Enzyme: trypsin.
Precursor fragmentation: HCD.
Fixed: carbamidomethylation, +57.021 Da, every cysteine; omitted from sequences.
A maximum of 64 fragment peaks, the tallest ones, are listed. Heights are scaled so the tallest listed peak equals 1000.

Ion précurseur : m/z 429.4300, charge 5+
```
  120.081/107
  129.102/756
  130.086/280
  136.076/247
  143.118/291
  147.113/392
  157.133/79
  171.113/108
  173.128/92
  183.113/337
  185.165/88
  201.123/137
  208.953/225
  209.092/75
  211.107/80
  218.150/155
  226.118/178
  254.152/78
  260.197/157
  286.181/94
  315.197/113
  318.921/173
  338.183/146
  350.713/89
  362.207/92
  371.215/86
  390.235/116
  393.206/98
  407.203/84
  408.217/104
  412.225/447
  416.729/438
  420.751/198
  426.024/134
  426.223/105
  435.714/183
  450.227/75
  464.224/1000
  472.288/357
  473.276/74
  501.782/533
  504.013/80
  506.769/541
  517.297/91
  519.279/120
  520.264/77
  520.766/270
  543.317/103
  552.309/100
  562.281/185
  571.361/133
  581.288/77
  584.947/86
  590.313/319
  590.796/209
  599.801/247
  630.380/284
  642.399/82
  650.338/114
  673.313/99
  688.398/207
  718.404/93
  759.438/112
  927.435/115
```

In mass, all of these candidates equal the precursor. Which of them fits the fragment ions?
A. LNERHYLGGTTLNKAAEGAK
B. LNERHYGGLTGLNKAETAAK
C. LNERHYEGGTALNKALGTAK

The answer is LNERHYGGLTGLNKAETAAK, option B. Matched b and y ion counts: 7 for A, 17 for B and 4 for C.

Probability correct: 0.99
Interpreted peaks: 147.113 y1; 218.150 y2; 390.235 y4; 519.279 y5; 590.313 y6; 718.404 y7; 416.729 y8++; 473.276 y9++; 501.782 y10++; 552.309 y11++; 650.338 b5; 407.203 b6++; 435.714 b7++; 927.435 b8; 464.224 b8++; 520.766 b9++; 599.801 b11++; 129.102 y1-H2O; 130.086 y1-NH3; 201.123 y2-NH3; 408.217 y8-NH3++; 211.107 b2-NH3; 562.281 b10-H2O++; 590.796 b11-H2O++; 426.024 prec-NH3^5; 143.118 int. GL-CO; 171.113 int. GL; 136.076 imm. Y; 426.223 prec-NH3^5 iso1